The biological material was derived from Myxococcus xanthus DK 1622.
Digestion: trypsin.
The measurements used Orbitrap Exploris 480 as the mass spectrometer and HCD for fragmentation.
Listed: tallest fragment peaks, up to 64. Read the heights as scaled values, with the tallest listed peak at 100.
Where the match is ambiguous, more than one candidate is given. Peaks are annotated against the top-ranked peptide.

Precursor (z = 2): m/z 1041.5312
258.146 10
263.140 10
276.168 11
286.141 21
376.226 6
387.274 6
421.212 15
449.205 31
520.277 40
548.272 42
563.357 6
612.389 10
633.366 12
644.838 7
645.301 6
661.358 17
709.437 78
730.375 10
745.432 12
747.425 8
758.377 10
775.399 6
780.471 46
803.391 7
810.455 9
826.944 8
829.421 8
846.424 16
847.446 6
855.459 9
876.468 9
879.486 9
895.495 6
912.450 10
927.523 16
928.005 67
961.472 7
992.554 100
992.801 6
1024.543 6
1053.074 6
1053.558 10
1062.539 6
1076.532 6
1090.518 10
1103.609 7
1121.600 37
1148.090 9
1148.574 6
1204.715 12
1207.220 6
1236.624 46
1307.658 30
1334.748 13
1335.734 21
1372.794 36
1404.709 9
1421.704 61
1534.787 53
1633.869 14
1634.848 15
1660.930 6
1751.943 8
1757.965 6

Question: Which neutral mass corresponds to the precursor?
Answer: With 1.00728 as the proton mass, (m/z − 1.00728) × 2 = 2081.048 Da.

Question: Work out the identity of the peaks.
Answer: y3 = 387.274, y5 = 612.389, y6 = 709.437, y7 = 780.471, y8 = 895.495, y9 = 992.554, y10 = 1121.600, y11 = 1236.624, y12 = 1307.658, y13 = 1421.704, y14 = 1534.787, y15 = 1633.869, b3 = 286.141, b4 = 449.205, b5 = 548.272, b6 = 661.358, b7 = 775.399, b9 = 961.472, b10 = 1090.518, b7-NH3 = 758.377, b8-NH3 = 829.421, a3 = 258.146, a4 = 421.212, a5 = 520.277, a6 = 633.366, int YV = 263.140, int IYV = 376.226

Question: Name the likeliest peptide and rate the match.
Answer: N[+0.9840]GIYVLNADEPDAPPQIVR
Confidence in the match: very high, 98%

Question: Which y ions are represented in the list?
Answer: y3, y5, y6, y7, y8, y9, y10, y11, y12, y13, y14 and y15.

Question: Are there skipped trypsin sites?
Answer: No, none.